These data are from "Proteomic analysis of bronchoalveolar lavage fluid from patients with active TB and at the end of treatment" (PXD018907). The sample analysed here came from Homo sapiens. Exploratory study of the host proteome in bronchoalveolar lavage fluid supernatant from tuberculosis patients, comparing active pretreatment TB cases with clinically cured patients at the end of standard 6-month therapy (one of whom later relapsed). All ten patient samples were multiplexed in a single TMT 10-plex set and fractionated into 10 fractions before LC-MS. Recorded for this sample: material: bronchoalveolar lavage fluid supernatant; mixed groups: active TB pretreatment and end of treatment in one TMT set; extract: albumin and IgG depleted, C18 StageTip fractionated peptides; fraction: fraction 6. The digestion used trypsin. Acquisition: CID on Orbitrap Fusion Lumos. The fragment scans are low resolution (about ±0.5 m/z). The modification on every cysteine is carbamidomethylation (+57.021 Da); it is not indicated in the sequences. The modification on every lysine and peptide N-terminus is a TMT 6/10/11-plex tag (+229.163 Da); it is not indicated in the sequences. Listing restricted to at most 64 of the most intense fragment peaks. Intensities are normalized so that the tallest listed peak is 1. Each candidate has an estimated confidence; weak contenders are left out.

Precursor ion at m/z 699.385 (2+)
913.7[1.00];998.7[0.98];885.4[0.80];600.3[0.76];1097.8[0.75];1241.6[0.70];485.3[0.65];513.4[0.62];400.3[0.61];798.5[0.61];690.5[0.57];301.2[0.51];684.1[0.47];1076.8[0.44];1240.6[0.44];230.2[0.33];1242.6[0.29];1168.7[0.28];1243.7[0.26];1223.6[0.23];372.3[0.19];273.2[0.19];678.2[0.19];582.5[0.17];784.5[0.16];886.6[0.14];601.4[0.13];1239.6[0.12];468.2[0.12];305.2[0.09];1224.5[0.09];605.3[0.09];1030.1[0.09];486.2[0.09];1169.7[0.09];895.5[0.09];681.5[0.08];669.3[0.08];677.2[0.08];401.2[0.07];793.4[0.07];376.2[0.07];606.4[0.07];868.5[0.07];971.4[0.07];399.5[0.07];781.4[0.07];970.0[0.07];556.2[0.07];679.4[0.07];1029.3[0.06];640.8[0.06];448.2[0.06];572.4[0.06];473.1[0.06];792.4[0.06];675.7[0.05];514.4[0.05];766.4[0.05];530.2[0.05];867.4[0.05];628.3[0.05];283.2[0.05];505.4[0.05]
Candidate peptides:
1) AVLSPSEYFR (99%)
Formula: C62[13C]4H101N14[15N]O18 | Theoretical neutral mass: 1396.7554 Da | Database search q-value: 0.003 | Protein match: IgGFc-binding protein (FCGBP, Q9Y6R7) | Specificity: one end was not made by the enzyme | Order not shown by the fragments: P5-S6
Marked peaks:
  273.2 a1
  301.2 b1
  305.2 y2-NH3
  372.3 a2
  400.3 b2
  401.2 b2 iso1
  468.2 y3-NH3
  485.3 y3
  486.2 y3 iso1
  513.4 b3
  514.4 b3 iso1
  572.4 a4
  582.5 b4-H2O
  600.3 b4
  601.4 b4 iso1
  690.5 precursor-H2O^2
  766.4 b6-H2O
  781.4 y6-NH3
  784.5 b6
  798.5 y6
  867.4 y7-H2O
  868.5 y7-NH3
  885.4 y7
  886.6 y7 iso1
  895.5 b7-H2O
  913.7 b7
  998.7 y8
  1076.8 b8
  1097.8 y9
  1223.6 b9
  1224.5 b9 iso1